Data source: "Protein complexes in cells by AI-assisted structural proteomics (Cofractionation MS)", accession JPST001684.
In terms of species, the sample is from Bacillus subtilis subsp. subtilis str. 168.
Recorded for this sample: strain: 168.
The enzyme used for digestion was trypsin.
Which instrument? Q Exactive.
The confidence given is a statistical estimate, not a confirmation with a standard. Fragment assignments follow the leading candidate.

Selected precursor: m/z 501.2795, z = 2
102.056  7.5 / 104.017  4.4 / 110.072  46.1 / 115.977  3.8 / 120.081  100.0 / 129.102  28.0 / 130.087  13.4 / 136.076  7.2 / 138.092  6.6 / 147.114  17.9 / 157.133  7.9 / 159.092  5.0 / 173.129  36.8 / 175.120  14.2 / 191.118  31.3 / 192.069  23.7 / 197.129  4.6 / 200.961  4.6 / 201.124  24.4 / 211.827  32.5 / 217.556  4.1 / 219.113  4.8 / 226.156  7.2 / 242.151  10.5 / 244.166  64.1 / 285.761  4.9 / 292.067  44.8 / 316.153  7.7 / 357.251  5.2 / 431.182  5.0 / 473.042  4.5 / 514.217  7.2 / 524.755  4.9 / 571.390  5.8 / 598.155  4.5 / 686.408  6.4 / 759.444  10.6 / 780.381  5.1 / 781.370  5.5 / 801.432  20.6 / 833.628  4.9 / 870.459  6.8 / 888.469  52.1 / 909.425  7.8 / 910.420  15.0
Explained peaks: 147.114: y1+ +K | 244.166: y2+ +P | 357.251: y3+ +L | 571.390: y5+ +IT | 686.408: y6+ +D | 801.432: y7+ +D | 888.469: y8+ +S | 201.124: b2+ +LS | 316.153: b3+ +D | 431.182: b4+ +D | 129.102: y1-H2O+ | 130.087: y1-NH3+ | 226.156: y2-H2O+ | 870.459: y8-H2O+ | 173.129: a2+
Leading candidate: LSDDITLPK
Match confidence: 99%
Modified residues: none | Formula: C44H76N10O16 | Mass error: +0.4 ppm | Intensity explained: 41% | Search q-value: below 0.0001 | From protein: Uncharacterized protein YojO (yojO, O31849) | Location: 254-262 | Taxon: Bacillus subtilis | Measured neutral mass: 1000.544 Da